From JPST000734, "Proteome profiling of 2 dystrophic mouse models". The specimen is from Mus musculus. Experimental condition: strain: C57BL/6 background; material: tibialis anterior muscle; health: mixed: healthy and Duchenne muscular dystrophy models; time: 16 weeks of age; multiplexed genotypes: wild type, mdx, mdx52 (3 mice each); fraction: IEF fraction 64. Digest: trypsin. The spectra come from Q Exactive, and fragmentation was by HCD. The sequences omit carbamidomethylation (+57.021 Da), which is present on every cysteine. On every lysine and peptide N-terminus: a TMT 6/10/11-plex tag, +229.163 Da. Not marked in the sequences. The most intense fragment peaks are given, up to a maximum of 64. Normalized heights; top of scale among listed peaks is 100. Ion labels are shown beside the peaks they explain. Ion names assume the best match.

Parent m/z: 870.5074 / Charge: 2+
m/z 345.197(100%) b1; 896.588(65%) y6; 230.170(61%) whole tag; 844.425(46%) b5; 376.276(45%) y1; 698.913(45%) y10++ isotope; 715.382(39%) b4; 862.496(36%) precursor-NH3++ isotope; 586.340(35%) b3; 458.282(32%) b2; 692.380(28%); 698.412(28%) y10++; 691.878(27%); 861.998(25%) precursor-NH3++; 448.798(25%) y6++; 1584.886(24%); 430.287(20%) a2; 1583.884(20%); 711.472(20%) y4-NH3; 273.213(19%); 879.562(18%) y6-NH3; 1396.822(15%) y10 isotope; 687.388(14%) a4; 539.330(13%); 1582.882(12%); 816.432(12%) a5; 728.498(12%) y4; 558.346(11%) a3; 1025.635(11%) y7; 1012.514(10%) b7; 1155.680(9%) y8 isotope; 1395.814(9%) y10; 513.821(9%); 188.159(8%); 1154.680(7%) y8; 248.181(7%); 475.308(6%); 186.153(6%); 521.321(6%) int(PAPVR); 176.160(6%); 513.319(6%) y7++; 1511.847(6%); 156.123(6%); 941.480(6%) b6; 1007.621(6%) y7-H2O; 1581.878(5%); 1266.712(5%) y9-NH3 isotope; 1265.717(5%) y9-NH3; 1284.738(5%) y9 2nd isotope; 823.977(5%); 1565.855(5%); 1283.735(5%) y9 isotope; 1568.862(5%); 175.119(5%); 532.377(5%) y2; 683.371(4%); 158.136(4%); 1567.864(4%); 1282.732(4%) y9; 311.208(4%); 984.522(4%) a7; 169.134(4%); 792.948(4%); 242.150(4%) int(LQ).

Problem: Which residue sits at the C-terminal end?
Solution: That is lysine (K).

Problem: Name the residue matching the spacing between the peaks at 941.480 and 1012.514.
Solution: Subtraction gives 71.034, which matches the residue mass of alanine (A) (71.037).

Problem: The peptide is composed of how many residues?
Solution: It contains 11 residues.

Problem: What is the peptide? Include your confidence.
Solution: DLQEEPAPVRK (prob. 99%)

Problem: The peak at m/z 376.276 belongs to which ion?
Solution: At m/z 376.276 the ion is y1, which denotes the last residue (K), charge 1+.